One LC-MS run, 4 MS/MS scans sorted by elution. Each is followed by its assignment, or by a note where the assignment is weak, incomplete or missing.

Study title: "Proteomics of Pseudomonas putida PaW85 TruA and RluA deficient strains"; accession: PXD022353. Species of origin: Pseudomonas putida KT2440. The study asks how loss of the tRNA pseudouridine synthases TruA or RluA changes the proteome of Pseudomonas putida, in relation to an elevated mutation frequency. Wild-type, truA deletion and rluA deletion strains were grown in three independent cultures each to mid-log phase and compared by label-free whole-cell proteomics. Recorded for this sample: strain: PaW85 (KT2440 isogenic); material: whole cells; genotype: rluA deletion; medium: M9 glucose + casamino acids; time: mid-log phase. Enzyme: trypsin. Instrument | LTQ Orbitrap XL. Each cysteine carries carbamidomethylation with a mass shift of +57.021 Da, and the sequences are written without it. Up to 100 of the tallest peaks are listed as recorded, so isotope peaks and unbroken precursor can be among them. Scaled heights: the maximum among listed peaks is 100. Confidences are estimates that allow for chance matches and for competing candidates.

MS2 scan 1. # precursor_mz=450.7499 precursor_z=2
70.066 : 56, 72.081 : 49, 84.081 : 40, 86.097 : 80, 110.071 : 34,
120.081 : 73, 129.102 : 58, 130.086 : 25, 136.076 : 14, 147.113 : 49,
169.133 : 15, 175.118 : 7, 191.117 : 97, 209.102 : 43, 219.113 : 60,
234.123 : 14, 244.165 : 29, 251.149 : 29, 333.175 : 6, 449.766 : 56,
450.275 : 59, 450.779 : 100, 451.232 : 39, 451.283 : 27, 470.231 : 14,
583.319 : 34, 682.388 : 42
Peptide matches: {"AFVLHGEK": 0.99}
Theoretical neutral mass: 899.4865 Da; Precursor error: -1.4 ppm; Precursor neutral mass: 899.485 Da; Order not shown by the fragments: A1-F2, G6-E7
Fragment matches: 191.117 is a2 | 86.097 is L/I immonium | 120.081 is F immonium | 219.113 is b2 | 129.102 is y1-H2O | 147.113 is y1 | 72.081 is V immonium | 682.388 is y6 | 84.081 is K-NH3 immonium | 583.319 is y5 | 110.071 is H immonium | 251.149 is internal-LH | 130.086 is y1-NH3 | 470.231 is y4 | 333.175 is y3

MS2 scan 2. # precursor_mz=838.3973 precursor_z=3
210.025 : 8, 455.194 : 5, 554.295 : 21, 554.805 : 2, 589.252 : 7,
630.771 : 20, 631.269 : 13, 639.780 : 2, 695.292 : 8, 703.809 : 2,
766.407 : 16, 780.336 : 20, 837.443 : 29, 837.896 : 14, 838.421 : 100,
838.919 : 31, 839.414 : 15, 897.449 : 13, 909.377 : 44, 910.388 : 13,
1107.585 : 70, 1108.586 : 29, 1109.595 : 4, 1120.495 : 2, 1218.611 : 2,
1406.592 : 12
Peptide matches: {"RGHNEADEPNGTQPLMYQQISK": 0.90}
Theoretical neutral mass: 2512.1765 Da; Precursor error: -2.6 ppm; Precursor neutral mass: 2512.170 Da; Order not shown by the fragments: R1-D7, P9-G11, P14-L15, Y17-K22
Fragment matches: 1107.585 is y9 | 909.377 is b8 | 1108.586 is y9 isotope | 554.295 is y9++ | 780.336 is b7 | 630.771 is b12-H2O++ | 766.407 is y6 | 631.269 is b12-H2O++ isotope | 897.449 is y7 | 910.388 is b8 isotope | 1406.592 is b13 | 695.292 is b13-NH3++ | 589.252 is b11++ | 455.194 is b8++ | 1109.595 is y9 2nd isotope | 703.809 is b13++ | 639.780 is b12++ | 1218.611 is y10-NH3

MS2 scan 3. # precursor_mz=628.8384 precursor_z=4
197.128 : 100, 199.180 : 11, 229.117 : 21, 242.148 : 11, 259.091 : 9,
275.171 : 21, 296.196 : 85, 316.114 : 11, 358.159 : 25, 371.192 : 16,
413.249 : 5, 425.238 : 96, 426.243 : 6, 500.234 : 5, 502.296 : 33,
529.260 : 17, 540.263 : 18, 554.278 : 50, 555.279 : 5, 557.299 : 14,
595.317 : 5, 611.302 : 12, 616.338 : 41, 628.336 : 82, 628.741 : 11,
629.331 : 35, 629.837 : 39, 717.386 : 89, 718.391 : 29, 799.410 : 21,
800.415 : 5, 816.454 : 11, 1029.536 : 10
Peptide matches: {"EQKNLLSNLQKGDEVVTNGGIAGK": 0.90}
Theoretical neutral mass: 2511.3293 Da; Precursor error: -1.9 ppm; Precursor neutral mass: 2511.324 Da; Order not shown by the fragments: E1-E14, G19-I21, A22-K24
Fragment matches: 717.386 is y8 | 616.338 is y7 | 502.296 is y6 | 718.391 is y8 isotope | 275.171 is y3 | 799.410 is b14++ | 816.454 is y9 | 242.148 is internal-GIA | 595.317 is b5-H2O

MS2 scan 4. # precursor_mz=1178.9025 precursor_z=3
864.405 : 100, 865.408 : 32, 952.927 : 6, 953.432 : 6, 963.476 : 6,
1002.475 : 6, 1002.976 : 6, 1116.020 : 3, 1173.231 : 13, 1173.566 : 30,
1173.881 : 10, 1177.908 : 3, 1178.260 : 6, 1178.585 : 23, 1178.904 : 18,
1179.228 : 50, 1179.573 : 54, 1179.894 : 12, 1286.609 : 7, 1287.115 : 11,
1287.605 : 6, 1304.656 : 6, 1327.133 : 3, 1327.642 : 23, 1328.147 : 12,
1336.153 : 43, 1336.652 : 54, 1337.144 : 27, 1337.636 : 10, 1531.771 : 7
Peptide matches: {"ETLEYHHDKHHNTYVVNLNNLVPGTEFEGK": 0.60}
Precursor neutral mass: 3533.686 Da
Fragment matches: 864.405 is y8 | 1336.652 is b22++ isotope | 1336.153 is b22++ | 865.408 is y8 isotope | 1173.566 is parent-NH3+++ isotope | 1337.144 is b22++ 2nd isotope | 1327.642 is b22-NH3++ | 1178.904 is parent+++ | 1173.231 is parent-NH3+++ | 1328.147 is b22-NH3++ isotope | 1287.115 is b21++ isotope | 1337.636 is b22++ 3rd isotope | 1531.771 is y14 | 1286.609 is b21++ | 952.927 is b15++ | 1002.976 is b16++ isotope | 963.476 is y9 | 1002.475 is b16++ | 953.432 is b15++ isotope | 1304.656 is y12 | 1327.133 is b22-H2O++ | 1116.020 is b18++